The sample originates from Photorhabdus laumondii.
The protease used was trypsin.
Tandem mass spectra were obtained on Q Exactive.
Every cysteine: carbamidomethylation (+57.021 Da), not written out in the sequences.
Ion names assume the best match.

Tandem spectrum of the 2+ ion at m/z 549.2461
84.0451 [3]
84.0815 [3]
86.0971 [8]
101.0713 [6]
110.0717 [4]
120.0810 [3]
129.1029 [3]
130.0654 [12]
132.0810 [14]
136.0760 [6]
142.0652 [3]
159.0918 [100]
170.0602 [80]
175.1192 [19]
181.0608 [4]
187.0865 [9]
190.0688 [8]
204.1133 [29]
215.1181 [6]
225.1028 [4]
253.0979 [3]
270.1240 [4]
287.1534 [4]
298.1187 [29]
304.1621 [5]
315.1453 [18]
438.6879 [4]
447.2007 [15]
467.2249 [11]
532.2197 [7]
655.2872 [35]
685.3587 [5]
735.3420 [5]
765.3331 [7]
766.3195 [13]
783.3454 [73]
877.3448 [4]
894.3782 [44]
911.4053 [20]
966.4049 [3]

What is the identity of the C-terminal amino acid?
Arginine, written R.

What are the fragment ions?
* 84.0451 = Imm-E-H2O
* 101.0713 = Imm-Q
* 136.0760 = Imm-Y
* 159.0918 = Imm-W
* 175.1192 = y1
* 287.1534 = a2
* 298.1187 = b2-NH3
* 304.1621 = y2
* 315.1453 = b2
* 447.2007 = y7-H2O 2+
* 467.2249 = y3
* 655.2872 = y5
* 765.3331 = y6-H2O
* 766.3195 = y6-NH3
* 783.3454 = y6
* 894.3782 = y7-NH3
* 911.4053 = y7

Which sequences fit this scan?
WQQGMYER - 99%

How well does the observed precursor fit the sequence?
The deviation from the calculated m/z of 549.2453 is +1.5 ppm.

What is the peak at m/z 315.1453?
Peak m/z 315.1453 -> b2: the first 2 residues (WQ), charge 1+.

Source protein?
Alpha,alpha-phosphotrehalase (treC, A0A6L9JQR8), residues 307 to 314.

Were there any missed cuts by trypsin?
None present.